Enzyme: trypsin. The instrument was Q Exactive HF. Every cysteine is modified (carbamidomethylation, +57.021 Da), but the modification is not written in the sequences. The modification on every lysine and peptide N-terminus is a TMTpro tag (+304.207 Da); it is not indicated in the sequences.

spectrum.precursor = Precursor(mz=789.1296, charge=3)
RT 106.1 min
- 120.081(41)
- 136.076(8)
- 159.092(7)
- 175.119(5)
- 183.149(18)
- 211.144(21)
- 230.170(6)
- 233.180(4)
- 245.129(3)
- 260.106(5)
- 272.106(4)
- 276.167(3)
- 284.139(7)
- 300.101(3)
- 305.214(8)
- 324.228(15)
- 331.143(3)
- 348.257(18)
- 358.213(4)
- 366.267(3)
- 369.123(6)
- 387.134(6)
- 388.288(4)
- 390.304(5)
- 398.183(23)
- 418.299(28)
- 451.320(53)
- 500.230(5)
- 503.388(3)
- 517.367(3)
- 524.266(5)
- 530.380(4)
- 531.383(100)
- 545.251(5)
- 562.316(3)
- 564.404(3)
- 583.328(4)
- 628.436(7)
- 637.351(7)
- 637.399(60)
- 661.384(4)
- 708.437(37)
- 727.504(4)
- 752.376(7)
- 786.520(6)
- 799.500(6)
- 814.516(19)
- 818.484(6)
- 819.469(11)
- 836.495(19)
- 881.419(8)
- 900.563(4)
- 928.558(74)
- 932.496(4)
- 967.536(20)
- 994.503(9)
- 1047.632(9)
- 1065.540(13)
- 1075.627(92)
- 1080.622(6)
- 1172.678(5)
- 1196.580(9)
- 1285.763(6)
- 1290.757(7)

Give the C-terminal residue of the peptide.
The residue is lysine (K).

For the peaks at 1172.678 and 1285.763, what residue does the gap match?
The observed gap, 113.085, agrees with the residue mass of leucine or isoleucine (L/I), 113.084.

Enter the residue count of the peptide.
Its length is 14 residues.

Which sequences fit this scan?
IIPWNFPLLMQAWK
Est. probability: 99%

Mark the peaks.
Imm-F: 120.081
Imm-W: 159.092
internal IP-CO: 183.149
internal IP: 211.144
internal FP: 245.129
internal MQ: 260.106
internal PW: 284.139
whole tag: 305.214
internal PLL: 324.228
internal MQA: 331.143
internal FPL: 358.213
a1: 390.304
internal PWN: 398.183
b1: 418.299
y1: 451.320
a2: 503.388
b2: 531.383
internal PWNF: 545.251
internal PLLMQ: 583.328
b3: 628.436
y2: 637.399
y3: 708.437
a4: 786.520
b4: 814.516
y4-H2O: 818.484
y4-NH3: 819.469
y4: 836.495
a5: 900.563
b5: 928.558
y5: 967.536
a6: 1047.632
b6: 1075.627
y6: 1080.622
b7: 1172.678
b8: 1285.763
y8: 1290.757

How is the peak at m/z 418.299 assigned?
m/z: 418.299 | Ion: b1 | Description: the first residue (I), charge 1+

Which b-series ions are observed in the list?
b1, b2, b3, b4, b5, b6, b7 and b8.

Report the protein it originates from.
Aldehyde dehydrogenase, mitochondrial (Aldh2, P11884), residues 184 to 197.

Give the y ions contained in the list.
y1, y2, y3, y4, y5, y6 and y8.